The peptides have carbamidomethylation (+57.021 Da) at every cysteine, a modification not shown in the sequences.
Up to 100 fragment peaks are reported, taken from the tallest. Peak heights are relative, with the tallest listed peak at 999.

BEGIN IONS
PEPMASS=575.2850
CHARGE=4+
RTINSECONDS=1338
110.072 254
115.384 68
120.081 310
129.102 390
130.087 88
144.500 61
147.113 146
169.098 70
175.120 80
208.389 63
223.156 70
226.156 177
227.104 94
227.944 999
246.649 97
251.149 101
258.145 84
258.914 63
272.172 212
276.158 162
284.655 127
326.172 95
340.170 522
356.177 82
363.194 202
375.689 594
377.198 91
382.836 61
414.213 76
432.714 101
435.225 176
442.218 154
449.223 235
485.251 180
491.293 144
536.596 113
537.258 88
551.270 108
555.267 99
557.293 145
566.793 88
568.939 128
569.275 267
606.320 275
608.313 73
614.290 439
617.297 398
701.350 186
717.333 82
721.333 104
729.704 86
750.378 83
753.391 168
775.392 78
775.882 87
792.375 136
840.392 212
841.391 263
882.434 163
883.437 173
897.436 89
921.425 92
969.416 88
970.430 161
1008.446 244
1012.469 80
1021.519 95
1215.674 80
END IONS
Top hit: HLYHQAFPAPKSEATEQSEK, probability 0.99
Formula: C102H152N28O33 | Monoisotopic mass: 2297.1077 Da | Bonds covered: 14 of 19 | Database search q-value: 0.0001 | Stretches of unproven order: H1-L2, P8-A9, P10-K11, T15-Q17
Assigned peaks: {"H immonium": 110.072, "F immonium": 120.081, "y1-H2O": 129.102, "y1-NH3": 130.087, "y1": 147.113, "a2": 223.156, "b2": 251.149, "y2-H2O": 258.145, "y2": 276.158, "b5(2+)": 340.170, "y3": 363.194, "b6(2+)": 375.689, "b3": 414.213, "b7(2+)": 449.223, "b4": 551.270, "y11(2+)": 617.297, "y13(2+)": 701.350, "y6": 721.333, "b6": 750.378, "y7": 792.375, "b7": 897.436, "y8": 921.425, "y9": 1008.446}
Likely interfering peptide: DGRGVEPEEFDKTSR (3+, m/z 574.61): y1 175.120, b5 485.251, y4 491.293, y5 606.320, b6 614.290, y6 753.391, b8 840.392, y7 882.434

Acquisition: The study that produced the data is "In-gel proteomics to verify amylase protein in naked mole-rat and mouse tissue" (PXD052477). Species listed for the study: Mus musculus and Heterocephalus glaber. Recorded for this sample: extract: in-gel tryptic digest. Digestion enzyme: trypsin. Instrument: Orbitrap Exploris 480 (fragmentation by HCD).